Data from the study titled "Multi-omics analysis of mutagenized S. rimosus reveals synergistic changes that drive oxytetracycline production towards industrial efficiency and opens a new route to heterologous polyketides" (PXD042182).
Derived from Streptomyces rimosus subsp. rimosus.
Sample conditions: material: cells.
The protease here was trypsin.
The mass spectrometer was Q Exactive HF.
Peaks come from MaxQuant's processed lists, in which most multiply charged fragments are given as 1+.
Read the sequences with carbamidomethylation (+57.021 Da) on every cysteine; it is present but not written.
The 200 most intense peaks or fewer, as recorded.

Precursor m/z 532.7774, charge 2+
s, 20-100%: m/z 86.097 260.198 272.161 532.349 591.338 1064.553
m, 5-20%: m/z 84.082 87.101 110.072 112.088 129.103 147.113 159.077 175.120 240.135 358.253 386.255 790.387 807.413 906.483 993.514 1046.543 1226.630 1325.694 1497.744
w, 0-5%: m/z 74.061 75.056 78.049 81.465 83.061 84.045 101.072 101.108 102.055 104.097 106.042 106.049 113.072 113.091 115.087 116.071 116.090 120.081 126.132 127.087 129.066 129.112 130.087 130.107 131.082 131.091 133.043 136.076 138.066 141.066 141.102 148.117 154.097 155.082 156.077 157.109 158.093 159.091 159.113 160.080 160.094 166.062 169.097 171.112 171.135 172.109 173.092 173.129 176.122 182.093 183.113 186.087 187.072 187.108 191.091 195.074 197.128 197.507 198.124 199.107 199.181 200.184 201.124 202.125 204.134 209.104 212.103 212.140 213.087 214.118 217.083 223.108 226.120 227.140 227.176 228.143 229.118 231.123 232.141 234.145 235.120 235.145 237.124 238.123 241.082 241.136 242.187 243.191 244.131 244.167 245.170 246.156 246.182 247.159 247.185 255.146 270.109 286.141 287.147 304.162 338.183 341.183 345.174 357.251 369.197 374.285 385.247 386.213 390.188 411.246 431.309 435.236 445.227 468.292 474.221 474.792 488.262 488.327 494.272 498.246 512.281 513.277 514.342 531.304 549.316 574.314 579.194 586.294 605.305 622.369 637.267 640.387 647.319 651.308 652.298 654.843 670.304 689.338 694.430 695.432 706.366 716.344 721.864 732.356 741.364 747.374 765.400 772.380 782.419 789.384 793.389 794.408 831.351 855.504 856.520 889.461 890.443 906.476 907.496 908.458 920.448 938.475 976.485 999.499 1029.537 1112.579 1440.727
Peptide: ASVTDYRPR - 98%
Formula: C45H73N15O15
Calculated mass: 1063.5411 Da
Precursor error: -0.8 ppm
Backbone bonds with an ion: 7 of 8
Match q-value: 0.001
Source protein: DUF4239 domain-containing protein (SRIMR7_05065, A0ABY3YU19)
Residues: 138-146
Residues the ladder does not order: Y6-R7
Assigned peaks: 175.120 = y1, 591.338 = y4, 706.366 = y5, 807.413 = y6, 906.476 = y7, 993.514 = y8, 159.077 = b2, 474.221 = b5, 793.389 = b7, 890.443 = b8, 157.109 = y1-H2O, 158.093 = y1-NH3, 255.146 = y2-NH3, 411.246 = y3-NH3, 574.314 = y4-NH3, 689.338 = y5-NH3, 345.174 = y5-NH3^2+, 790.387 = y6-NH3, 889.461 = y7-NH3, 445.227 = y7-NH3^2+, 976.485 = y8-NH3, 141.066 = b2-H2O, 240.135 = b3-H2O, 341.183 = b4-H2O, 131.082 = a2, 1064.553 = precursor, 74.061 = immonium T, 112.088 = immonium R-NH3, 136.076 = immonium Y, 113.091 = immonium R-NH3 isotope, 160.080 = b2 isotope, 176.122 = y1 isotope, 241.136 = b3-H2O isotope